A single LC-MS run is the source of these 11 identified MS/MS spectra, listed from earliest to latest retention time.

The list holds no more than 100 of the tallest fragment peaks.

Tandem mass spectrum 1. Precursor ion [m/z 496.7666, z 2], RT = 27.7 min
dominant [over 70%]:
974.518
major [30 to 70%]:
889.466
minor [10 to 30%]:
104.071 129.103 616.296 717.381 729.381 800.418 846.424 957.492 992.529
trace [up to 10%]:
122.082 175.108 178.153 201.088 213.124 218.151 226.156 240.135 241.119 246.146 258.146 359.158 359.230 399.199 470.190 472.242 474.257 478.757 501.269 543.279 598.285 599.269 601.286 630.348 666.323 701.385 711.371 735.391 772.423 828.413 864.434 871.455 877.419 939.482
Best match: KESTLASEK
Probability correct: 99%
From protein: Smoothelin-like protein 1 (SMTNL1, A8MU46)
Position in protein: 128-136
Species: Homo sapiens
Measured neutral mass: 991.519 Da
Stretches of unproven order: S3-A6
Peaks accounted for: [(129.103, "y1-H2O"), (240.135, "b2-H2O"), (241.119, "b2-NH3"), (258.146, "b2"), (630.348, "b6"), (717.381, "b7"), (735.391, "y7"), (828.413, "b8-H2O"), (846.424, "b8"), (864.434, "y8"), (992.529, "precursor")]

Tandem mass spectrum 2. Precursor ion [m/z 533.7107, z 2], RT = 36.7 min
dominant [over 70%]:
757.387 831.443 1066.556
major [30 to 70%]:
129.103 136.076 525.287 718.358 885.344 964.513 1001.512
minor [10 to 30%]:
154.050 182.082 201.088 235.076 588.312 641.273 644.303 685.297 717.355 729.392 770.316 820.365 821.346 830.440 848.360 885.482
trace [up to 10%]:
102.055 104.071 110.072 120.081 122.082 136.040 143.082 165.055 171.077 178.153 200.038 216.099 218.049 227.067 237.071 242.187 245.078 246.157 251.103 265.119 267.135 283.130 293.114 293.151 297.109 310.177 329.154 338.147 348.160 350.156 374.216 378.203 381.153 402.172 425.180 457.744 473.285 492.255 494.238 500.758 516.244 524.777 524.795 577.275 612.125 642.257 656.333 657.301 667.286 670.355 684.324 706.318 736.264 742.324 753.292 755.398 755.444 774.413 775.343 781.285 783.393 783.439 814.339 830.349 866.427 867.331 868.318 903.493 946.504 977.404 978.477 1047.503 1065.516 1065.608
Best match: NEHLM(ox)EDY
Probability correct: 90%
From protein: Alpha-actinin-4 (ACTN4, O43707)
Position in protein: 291-298
Species: Homo sapiens
Measured neutral mass: 1065.407 Da
Stretches of unproven order: N1-H3
Peaks accounted for: [(102.055, "Imm-E"), (110.072, "Imm-H"), (136.076, "Imm-Y"), (182.082, "y1"), (216.099, "a2"), (227.067, "b2-NH3"), (297.109, "y2"), (381.153, "b3"), (494.238, "b4"), (577.275, "b5-CH4SO"), (641.273, "b5"), (706.318, "b6-CH4SO"), (742.324, "a6"), (753.292, "b6-NH3"), (770.316, "b6"), (821.346, "b7-CH4SO"), (867.331, "b7-H2O"), (868.318, "b7-NH3"), (885.344, "b7")]
Apparently also in the isolation window: SM(ox)LEDVQRA, 2+, precursor 532.76. Ions: b2 235.076, y2 246.157, b3 348.160, y3 374.216, y4 473.285, y5 588.312, y6 717.355, y7 830.440

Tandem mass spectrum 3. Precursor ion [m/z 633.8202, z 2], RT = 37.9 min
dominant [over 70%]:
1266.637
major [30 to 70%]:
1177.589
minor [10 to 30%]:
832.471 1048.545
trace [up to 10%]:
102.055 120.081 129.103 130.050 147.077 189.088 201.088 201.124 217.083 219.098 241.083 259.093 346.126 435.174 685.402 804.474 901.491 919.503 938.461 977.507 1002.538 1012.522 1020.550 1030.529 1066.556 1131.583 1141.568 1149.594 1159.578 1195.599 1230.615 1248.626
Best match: AEKRSLFSEEA
Probability correct: 99%
From protein: Steroid receptor RNA activator 1 (SRA1, Q9HD15)
Position in protein: 191-201
Species: Homo sapiens
Measured neutral mass: 1265.626 Da
Stretches of unproven order: R4-L6
Peaks accounted for: [(102.055, "Imm-E"), (120.081, "Imm-F"), (189.088, "internal-SE-CO"), (201.088, "b2"), (201.124, "internal-SL"), (217.083, "internal-SE"), (219.098, "y2"), (241.083, "internal-EE-H2O"), (259.093, "internal-EE"), (346.126, "internal-SEE"), (435.174, "y4"), (685.402, "b6"), (804.474, "a7"), (832.471, "b7"), (901.491, "b8-H2O"), (919.503, "b8"), (938.461, "y8"), (1020.550, "a9"), (1030.529, "b9-H2O"), (1048.545, "b9"), (1066.556, "y9"), (1149.594, "a10"), (1159.578, "b10-H2O"), (1177.589, "b10"), (1195.599, "y10"), (1266.637, "precursor")]

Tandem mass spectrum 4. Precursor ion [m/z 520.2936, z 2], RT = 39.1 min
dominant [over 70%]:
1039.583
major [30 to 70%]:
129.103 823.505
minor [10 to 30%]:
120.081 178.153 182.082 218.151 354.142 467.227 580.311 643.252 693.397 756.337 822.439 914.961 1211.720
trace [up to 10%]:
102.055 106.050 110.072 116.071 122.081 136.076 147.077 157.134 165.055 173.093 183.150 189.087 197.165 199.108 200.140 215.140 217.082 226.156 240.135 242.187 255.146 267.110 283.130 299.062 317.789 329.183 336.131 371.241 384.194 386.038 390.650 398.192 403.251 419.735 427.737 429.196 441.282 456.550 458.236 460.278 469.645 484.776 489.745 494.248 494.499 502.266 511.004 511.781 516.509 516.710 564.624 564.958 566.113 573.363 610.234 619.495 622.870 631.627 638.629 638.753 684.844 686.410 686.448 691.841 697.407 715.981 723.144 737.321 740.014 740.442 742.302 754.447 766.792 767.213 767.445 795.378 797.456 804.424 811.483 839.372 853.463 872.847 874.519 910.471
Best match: SEHLLLEKA
Probability correct: 99%
From protein: Solute carrier family 12 member 8 (SLC12A8, A0AV02)
Position in protein: 430-438
Species: Homo sapiens
Measured neutral mass: 1038.573 Da
Stretches of unproven order: S1-E2, K8-A9
Peaks accounted for: [(102.055, "Imm-E"), (110.072, "Imm-H"), (189.087, "a2"), (200.140, "y2-H2O"), (217.082, "b2"), (218.151, "y2"), (329.183, "y3-H2O"), (336.131, "b3-H2O"), (354.142, "b3"), (403.251, "y7-H2O++"), (460.278, "y4"), (467.227, "b4"), (511.781, "precursor-NH3++"), (573.363, "y5"), (580.311, "b5"), (686.448, "y6"), (693.397, "b6"), (804.424, "b7-H2O"), (822.439, "b7"), (823.505, "y7"), (1039.583, "precursor")]

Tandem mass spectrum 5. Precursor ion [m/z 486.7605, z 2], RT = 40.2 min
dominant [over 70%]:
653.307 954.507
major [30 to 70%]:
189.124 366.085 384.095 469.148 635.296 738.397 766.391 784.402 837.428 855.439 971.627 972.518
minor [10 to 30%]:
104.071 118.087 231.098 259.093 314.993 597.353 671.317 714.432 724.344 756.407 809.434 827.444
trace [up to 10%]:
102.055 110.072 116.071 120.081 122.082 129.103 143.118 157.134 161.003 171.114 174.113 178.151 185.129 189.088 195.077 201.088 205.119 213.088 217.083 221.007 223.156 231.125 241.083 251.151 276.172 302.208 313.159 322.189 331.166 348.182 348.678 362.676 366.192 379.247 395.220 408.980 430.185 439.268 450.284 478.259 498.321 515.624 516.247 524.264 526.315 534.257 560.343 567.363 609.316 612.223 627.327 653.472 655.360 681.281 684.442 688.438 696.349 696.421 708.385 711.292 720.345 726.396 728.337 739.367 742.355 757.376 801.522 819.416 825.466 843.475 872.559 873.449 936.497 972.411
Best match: EEFKHIAV
Probability correct: 99%
From protein: Eukaryotic translation initiation factor 5B (EIF5B, O60841)
Position in protein: 1082-1089
Species: Homo sapiens
Measured neutral mass: 971.506 Da
Stretches of unproven order: none
Peaks accounted for: [(102.055, "a1"), (110.072, "Imm-H"), (118.087, "y1"), (120.081, "Imm-F"), (171.114, "y2-H2O"), (189.124, "y2"), (231.098, "a2"), (241.083, "b2-H2O"), (259.093, "b2"), (302.208, "y3"), (322.189, "internal-HIA"), (379.247, "internal-KHI"), (439.268, "y4"), (450.284, "internal-KHIA"), (516.247, "b4-H2O"), (526.315, "internal-FKHI"), (534.257, "b4"), (567.363, "y5"), (653.307, "b5-H2O"), (671.317, "b5"), (714.432, "y6"), (756.407, "a6"), (766.391, "b6-H2O"), (784.402, "b6"), (825.466, "y7-H2O"), (827.444, "a7"), (837.428, "b7-H2O"), (843.475, "y7"), (855.439, "b7"), (972.518, "precursor")]

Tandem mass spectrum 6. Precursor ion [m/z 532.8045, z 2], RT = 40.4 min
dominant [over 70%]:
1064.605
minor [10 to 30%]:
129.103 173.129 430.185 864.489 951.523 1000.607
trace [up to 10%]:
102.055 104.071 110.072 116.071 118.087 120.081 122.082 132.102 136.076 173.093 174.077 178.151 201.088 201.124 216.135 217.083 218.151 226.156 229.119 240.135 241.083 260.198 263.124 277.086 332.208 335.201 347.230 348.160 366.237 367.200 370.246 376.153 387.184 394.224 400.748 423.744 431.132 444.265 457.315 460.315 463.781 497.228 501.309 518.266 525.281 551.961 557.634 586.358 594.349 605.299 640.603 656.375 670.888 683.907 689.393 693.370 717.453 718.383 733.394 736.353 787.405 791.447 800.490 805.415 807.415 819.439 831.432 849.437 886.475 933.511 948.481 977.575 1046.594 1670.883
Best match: SLM(ox)EKISKL
Probability correct: 99%
From protein: Dynamin-binding protein (DNMBP, Q6XZF7)
Position in protein: 984-992
Species: Homo sapiens
Measured neutral mass: 1063.594 Da
Stretches of unproven order: E4-K5
Peaks accounted for: [(102.055, "Imm-E"), (132.102, "y1"), (173.129, "a2"), (201.124, "b2"), (260.198, "y2"), (347.230, "y3"), (348.160, "b3"), (423.744, "y7-H2O++"), (460.315, "y4"), (605.299, "b5"), (717.453, "y6"), (718.383, "b6"), (787.405, "b7-H2O"), (800.490, "y7-CH4SO"), (805.415, "b7"), (864.489, "y7"), (933.511, "b8"), (977.575, "y8"), (1064.605, "precursor")]

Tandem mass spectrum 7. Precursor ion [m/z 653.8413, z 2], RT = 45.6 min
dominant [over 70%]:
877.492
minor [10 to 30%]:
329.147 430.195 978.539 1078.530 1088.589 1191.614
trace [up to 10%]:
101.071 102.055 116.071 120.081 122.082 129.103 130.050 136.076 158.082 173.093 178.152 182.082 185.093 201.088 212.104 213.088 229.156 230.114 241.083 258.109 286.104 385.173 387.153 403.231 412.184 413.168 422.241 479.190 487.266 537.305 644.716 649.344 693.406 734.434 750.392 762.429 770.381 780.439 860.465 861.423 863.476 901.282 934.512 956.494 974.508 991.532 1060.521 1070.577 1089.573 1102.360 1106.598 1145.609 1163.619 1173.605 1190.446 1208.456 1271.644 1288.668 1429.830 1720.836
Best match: AEQTPSRPPNLP
Probability correct: 99%
From protein: B-cell CLL/lymphoma 9-like protein (BCL9L, Q86UU0)
Position in protein: 1367-1378
Species: Homo sapiens
Measured neutral mass: 1305.668 Da
Stretches of unproven order: A1-E2, P8-N10
Peaks accounted for: [(101.071, "Imm-Q"), (102.055, "Imm-E"), (116.071, "y1"), (173.093, "a2"), (185.093, "internal-PS"), (201.088, "b2"), (212.104, "internal-PN"), (229.156, "y2"), (230.114, "internal-QT"), (258.109, "internal-EQ"), (329.147, "b3"), (412.184, "b4-H2O"), (413.168, "b4-NH3"), (422.241, "y4-H2O"), (430.195, "b4"), (537.305, "y5"), (649.344, "internal-PSRPPN"), (693.406, "y6"), (762.429, "y7-H2O"), (770.381, "b7"), (780.439, "y7"), (860.465, "y8-NH3"), (877.492, "y8"), (978.539, "y9"), (1060.521, "b10-H2O"), (1078.530, "b10"), (1088.589, "y10-H2O"), (1089.573, "y10-NH3"), (1106.598, "y10"), (1163.619, "a11"), (1173.605, "b11-H2O"), (1191.614, "b11")]

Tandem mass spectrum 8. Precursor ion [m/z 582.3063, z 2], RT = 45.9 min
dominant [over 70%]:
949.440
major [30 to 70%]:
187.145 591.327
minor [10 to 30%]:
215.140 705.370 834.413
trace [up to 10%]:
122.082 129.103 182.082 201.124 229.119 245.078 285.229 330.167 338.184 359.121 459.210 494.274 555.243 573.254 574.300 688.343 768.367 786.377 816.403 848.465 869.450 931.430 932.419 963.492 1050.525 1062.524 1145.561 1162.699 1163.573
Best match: LSDPQTRAIY
Probability correct: 90%
From protein: DnaJ homolog subfamily C member 11 (DNAJC11, Q9NVH1)
Position in protein: 69-78
Species: Homo sapiens
Measured neutral mass: 1162.598 Da
Stretches of unproven order: P4-A8
Peaks accounted for: [(182.082, "y1"), (201.124, "b2"), (848.465, "y7"), (869.450, "b8"), (963.492, "y8"), (1050.525, "y9")]

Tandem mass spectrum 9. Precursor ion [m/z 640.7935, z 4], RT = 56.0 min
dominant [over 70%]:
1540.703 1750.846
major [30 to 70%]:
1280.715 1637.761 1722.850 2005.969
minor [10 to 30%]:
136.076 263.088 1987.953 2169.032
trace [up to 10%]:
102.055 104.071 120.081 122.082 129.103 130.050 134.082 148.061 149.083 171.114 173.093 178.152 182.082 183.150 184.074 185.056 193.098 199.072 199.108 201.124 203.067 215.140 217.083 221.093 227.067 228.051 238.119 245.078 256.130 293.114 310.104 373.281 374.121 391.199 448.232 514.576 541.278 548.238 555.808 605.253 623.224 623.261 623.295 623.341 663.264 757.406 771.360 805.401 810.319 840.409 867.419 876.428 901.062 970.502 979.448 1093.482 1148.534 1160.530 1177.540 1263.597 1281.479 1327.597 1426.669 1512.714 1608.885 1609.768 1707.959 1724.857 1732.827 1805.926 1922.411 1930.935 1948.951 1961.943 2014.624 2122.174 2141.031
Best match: GDGNHTLFHNPHVNPLPTGYEDE
Probability correct: 99%
From protein: Cytochrome c oxidase subunit 6A1, mitochondrial (COX6A1, P12074)
Position in protein: 87-109
Species: Homo sapiens
Measured neutral mass: 2559.145 Da
Stretches of unproven order: G1-H9, P11-H12, P17-T18
Peaks accounted for: [(102.055, "Imm-E"), (120.081, "Imm-F"), (130.050, "y1-H2O"), (136.076, "Imm-Y"), (148.061, "y1"), (171.114, "internal-PT-CO"), (193.098, "internal-GY-CO"), (199.108, "internal-PT"), (215.140, "internal-TL"), (221.093, "internal-GY"), (238.119, "internal-PTG-H2O"), (245.078, "y2-H2O"), (256.130, "internal-PTG"), (263.088, "y2"), (293.114, "internal-YE"), (374.121, "y3-H2O"), (448.232, "internal-NPHV"), (548.238, "internal-PTGYE"), (663.264, "internal-PTGYED"), (810.319, "y7"), (867.419, "b16-NH3++"), (979.448, "b9"), (1093.482, "b10"), (1327.597, "b12"), (1426.669, "b13"), (1512.714, "a14"), (1540.703, "b14"), (1609.768, "a15"), (1637.761, "b15"), (1722.850, "a16"), (1732.827, "b16-H2O"), (1750.846, "b16"), (1930.935, "b18-H2O"), (1948.951, "b18"), (1987.953, "b19-H2O"), (2005.969, "b19"), (2141.031, "a20"), (2169.032, "b20")]

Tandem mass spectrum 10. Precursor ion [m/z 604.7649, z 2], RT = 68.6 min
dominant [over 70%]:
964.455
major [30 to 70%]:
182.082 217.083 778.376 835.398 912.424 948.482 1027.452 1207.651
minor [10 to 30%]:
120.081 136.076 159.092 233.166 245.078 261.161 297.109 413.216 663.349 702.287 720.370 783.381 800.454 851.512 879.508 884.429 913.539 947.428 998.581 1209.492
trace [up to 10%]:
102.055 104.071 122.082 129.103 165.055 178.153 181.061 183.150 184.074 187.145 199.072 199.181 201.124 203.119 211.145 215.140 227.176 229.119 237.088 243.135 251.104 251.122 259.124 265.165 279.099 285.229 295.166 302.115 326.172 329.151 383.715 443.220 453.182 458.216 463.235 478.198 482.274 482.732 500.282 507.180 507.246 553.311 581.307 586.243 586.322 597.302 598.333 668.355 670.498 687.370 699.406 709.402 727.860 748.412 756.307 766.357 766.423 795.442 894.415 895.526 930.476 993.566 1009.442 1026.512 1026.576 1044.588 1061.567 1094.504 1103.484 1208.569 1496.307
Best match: DEWDRPLDY
Probability correct: 99%
From protein: Myelin transcription factor 1 (MYT1, Q01538)
Position in protein: 726-734
Species: Homo sapiens
Measured neutral mass: 1207.515 Da
Stretches of unproven order: D1-E2, P6-L7
Peaks accounted for: [(102.055, "Imm-E"), (136.076, "Imm-Y"), (159.092, "Imm-W"), (182.082, "y1"), (183.150, "internal-PL-CO"), (201.124, "internal-LD-CO"), (211.145, "internal-PL"), (217.083, "a2"), (229.119, "internal-LD"), (245.078, "b2"), (279.099, "y2-H2O"), (297.109, "y2"), (302.115, "internal-WD"), (326.172, "internal-PLD"), (458.216, "internal-WDR"), (482.274, "internal-DRPL"), (482.732, "y7++"), (507.246, "y4"), (663.349, "y5"), (702.287, "b5"), (778.376, "y6"), (884.429, "a7"), (894.415, "b7-H2O"), (912.424, "b7"), (947.428, "y7-NH3"), (964.455, "y7"), (1009.442, "b8-H2O"), (1027.452, "b8")]

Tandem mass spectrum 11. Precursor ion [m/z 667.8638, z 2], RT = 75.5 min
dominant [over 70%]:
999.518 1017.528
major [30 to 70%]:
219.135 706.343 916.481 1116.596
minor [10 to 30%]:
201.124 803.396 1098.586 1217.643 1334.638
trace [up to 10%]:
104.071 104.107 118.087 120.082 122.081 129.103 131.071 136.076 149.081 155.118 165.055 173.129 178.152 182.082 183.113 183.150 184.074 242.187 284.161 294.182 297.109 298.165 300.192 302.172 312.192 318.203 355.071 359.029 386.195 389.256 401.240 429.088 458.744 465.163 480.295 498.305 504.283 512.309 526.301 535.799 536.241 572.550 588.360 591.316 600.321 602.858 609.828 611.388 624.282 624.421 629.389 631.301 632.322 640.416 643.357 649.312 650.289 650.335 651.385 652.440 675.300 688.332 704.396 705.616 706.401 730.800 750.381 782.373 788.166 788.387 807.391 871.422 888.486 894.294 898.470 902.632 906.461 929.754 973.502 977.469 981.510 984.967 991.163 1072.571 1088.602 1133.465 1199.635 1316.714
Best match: KLFDSDPITVTV
Probability correct: 99%
From protein: Clusterin (CLU, P10909)
Position in protein: 408-419
Species: Homo sapiens
Measured neutral mass: 1333.713 Da
Stretches of unproven order: K1-L2
Peaks accounted for: [(118.087, "y1"), (120.082, "Imm-F"), (201.124, "y2-H2O"), (219.135, "y2"), (242.187, "b2"), (284.161, "internal-TVT-H2O"), (294.182, "internal-PIT-H2O"), (300.192, "y3-H2O"), (302.172, "internal-TVT"), (312.192, "internal-PIT"), (318.203, "y3"), (389.256, "b3"), (401.240, "y4-H2O"), (458.744, "b8++"), (465.163, "internal-FDSD"), (504.283, "b4"), (512.309, "internal-PITVT"), (591.316, "b5"), (600.321, "b11-H2O++"), (629.389, "y6"), (688.332, "b6-H2O"), (706.343, "b6"), (803.396, "b7"), (888.486, "a8"), (898.470, "b8-H2O"), (916.481, "b8"), (999.518, "b9-H2O"), (1017.528, "b9"), (1088.602, "a10"), (1098.586, "b10-H2O"), (1116.596, "b10"), (1199.635, "b11-H2O"), (1217.643, "b11")]

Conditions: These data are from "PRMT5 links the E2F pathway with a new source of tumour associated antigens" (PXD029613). Species sampled: Homo sapiens. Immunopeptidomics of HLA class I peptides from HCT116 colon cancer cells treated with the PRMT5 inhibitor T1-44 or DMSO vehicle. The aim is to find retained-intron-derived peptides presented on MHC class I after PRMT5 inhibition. Conditions of this sample: strain: HCT116; material: colon cancer cells. Keep in mind that nobody digested this sample with a protease before measuring it. Spectra from Orbitrap Fusion Lumos.